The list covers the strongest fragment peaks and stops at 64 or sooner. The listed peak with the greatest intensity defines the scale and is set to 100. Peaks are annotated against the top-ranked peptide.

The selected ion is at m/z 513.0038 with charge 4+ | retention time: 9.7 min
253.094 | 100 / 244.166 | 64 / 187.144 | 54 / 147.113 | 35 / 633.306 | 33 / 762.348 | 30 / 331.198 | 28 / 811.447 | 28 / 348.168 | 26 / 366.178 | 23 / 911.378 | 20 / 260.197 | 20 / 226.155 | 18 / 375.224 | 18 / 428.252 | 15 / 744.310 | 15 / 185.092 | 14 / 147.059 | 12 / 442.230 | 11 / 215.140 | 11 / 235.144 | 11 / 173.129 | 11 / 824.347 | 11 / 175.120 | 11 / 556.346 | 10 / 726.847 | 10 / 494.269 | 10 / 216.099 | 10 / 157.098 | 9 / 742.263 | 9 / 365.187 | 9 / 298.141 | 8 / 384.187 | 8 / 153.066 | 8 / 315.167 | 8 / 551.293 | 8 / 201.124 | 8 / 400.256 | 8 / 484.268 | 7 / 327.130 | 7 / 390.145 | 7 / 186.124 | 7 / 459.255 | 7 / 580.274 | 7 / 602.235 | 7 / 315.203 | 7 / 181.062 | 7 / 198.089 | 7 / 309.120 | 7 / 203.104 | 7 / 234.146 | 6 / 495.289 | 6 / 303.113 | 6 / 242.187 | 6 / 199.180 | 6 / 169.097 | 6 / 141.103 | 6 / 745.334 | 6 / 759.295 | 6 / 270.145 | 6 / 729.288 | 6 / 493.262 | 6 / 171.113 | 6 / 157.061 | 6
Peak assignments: y1 (147.113); y3-H2O++ (157.098); b2-NH3 (169.097); b2 (186.124); y2-H2O (226.155); y2 (244.166); b3-NH3 (298.141); b3 (315.167); y3 (331.198); internal C[+71.0371]QS (390.145); a4 (400.256); b4 (428.252); y4-NH3 (442.230); y4 (459.255); b10-H2O++ (484.268); b5 (556.346); y5 (633.306); y6 (762.348)
Candidates:
#1 KGEIKPSSGTNSTEC[+71.0371]QSPK (confidence 90%)
Modified residues: propionamide on C15 | Formula: C83H141N25O33S | Calculated monoisotopic mass: 2047.9844 Da | Error: +0.8 ppm | Share of listed intensity explained: 35% | Cleavages seen: 10 of 18 | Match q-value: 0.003 | Species: Saccharomyces cerevisiae | Measured neutral mass: 2047.986 Da

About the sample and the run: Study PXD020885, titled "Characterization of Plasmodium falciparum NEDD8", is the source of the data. Origin (species): Saccharomyces cerevisiae. Sample conditions: strain: BY4741; material: anti-HA immunoprecipitate of cell lysate; genotype: rub1 deletion expressing HA-tagged P. falciparum NEDD8; treatment: anti-HA immunoprecipitation; medium: YPD; extract: in-gel tryptic digest. The digest was prepared with trypsin. Fragmentation was carried out by HCD, with Q Exactive HF as the instrument.